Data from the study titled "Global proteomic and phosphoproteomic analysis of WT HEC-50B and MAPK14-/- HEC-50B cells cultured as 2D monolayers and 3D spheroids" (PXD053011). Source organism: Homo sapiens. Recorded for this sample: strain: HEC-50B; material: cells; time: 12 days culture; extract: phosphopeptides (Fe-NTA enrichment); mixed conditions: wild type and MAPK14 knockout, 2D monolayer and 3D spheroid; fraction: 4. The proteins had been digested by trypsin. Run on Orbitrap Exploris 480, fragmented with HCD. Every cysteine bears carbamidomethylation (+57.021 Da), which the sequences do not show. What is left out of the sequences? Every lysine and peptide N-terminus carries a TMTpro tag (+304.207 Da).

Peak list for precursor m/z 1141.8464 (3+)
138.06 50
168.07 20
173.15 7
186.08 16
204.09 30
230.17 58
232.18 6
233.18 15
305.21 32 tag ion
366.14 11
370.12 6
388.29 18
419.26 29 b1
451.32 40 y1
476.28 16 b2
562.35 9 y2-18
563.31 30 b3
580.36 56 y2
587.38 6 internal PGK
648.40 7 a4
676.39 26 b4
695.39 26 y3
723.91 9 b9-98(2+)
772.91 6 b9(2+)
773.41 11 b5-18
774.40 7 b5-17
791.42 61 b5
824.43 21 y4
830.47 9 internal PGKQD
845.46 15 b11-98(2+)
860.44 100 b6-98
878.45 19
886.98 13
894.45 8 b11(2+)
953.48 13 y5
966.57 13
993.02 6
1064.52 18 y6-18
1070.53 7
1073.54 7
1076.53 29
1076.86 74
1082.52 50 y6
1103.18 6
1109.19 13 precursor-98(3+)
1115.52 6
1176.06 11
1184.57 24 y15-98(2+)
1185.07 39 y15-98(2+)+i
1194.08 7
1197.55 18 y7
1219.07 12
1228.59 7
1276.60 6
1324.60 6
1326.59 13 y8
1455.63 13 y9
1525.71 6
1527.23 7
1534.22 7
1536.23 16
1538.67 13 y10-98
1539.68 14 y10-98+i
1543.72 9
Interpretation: NGSLDS[Phospho]PGKQDT[Phospho]EEDEEEDEK, 99%
Formula: C116[13C]21H220N28[15N]6O62P2 | Calculated mass: 3422.5109 Da | Intensity explained: 60% | Bond coverage: 16 of 20 | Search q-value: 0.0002 | Protein match: Nuclear migration protein nudC (NUDC, Q9Y266) | Position in protein: 134-154 | Protein's organism: Homo sapiens | Stretches of unproven order: S6-K9, Q10-D11